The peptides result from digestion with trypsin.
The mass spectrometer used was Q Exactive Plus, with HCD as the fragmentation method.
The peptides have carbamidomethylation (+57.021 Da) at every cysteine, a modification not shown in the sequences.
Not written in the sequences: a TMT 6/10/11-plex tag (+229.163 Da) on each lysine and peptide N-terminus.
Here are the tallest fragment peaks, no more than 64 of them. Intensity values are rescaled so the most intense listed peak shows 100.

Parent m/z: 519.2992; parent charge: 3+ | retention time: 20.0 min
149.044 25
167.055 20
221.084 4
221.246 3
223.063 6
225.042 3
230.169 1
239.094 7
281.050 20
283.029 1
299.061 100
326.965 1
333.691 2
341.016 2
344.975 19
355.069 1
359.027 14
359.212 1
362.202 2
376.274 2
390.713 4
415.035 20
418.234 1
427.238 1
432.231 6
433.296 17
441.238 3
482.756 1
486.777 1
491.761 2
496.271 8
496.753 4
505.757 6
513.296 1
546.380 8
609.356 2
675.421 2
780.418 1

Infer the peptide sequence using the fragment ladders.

Neutral precursor mass: 1554.876 Da, from m/z 519.2992 at charge 3+.

Take water plus a proton (19.018) as the start and read the y series from the C-terminus:
y1 376.274: +357.256 = K(+229.16)
y2 433.296: +57.022 = G
y3 546.380: +113.084 = L/I
y4 675.421: +129.041 = E
From the last y ion to the intact peptide (MH+): 880.46 = residues not identified by this step

Series: b; read from: N-terminus; start: a proton (1.007):
b1 359.212: +358.205 = E with the terminal +229.16
b2 496.271: +137.059 = H
b3 609.356: +113.085 = L/I
b? 780.418: +171.062 = a gap consistent with G + N

Between the cleavages of b 780.418 and y 675.421, by the precursor mass: 101.05 = T

These steps get as far as EHL(171.062 Da)TELGK, leaving the gaps open. I and L are not distinguished.

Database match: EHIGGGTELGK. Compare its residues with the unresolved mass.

171.062 = GGG (calculated 171.064)
Total: 1554.877 Da calculated, 1554.876 Da from the precursor.

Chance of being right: 0.99
Peak annotations: 376.274 y(1), 433.296 y(2), 546.380 y(3), 675.421 y(4), 359.212 b(1), 496.271 b(2), 609.356 b(3), 333.691 b(4)++, 362.202 b(5)++, 780.418 b(6), 390.713 b(6)++, 441.238 b(7)++, 505.757 b(8)++, 432.231 b(7)-H2O++, 496.753 b(8)-H2O++, 513.296 p-H2O+++, 230.169 tag ion